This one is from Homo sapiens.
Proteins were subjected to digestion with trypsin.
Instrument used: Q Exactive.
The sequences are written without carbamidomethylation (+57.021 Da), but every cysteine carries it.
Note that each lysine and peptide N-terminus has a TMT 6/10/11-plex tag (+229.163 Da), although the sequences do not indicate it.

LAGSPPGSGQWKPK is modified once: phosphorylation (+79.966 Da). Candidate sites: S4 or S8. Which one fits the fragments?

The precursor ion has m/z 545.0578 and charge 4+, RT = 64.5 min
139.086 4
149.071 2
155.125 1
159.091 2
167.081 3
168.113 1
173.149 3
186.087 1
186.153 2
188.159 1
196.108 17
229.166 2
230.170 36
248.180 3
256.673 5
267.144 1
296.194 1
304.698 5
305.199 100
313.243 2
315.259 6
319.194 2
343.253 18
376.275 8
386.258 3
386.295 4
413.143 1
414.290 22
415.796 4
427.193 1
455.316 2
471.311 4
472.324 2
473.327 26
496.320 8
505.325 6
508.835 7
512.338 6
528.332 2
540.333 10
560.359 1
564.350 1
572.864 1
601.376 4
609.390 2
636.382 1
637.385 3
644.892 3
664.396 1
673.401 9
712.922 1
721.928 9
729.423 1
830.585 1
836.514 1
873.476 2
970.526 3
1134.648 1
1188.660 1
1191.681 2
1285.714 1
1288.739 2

It is on S4, making the peptide LAGS(ph)PPGSGQWKPK. Judged by y(7)^2 at 644.892, y(8)^2 at 673.401 and y(9)^2 at 721.928, the fit is to S4 and not to S8.

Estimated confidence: 99%
Labelled peaks:
m/z 159.091: Imm-W
m/z 230.170: whole tag
m/z 315.259: a(1)
m/z 343.253: b(1)
m/z 376.275: y(1)
m/z 386.295: a(2)
m/z 414.290: b(2)
m/z 415.796: y(3)^2
m/z 427.193: internal-PGSGQ
m/z 455.316: y(2)-H2O
m/z 471.311: b(3)
m/z 473.327: y(2)
m/z 508.835: y(4)^2
m/z 540.333: b(4)-H3PO4
m/z 564.350: y(5)-NH3^2
m/z 572.864: y(5)^2
m/z 601.376: y(6)^2
m/z 636.382: y(7)-NH3^2
m/z 637.385: b(5)-H3PO4
m/z 644.892: y(7)^2
m/z 664.396: y(8)-H2O^2
m/z 673.401: y(8)^2
m/z 712.922: y(9)-H2O^2
m/z 721.928: y(9)^2
m/z 729.423: internal-GQWK
m/z 830.585: y(3)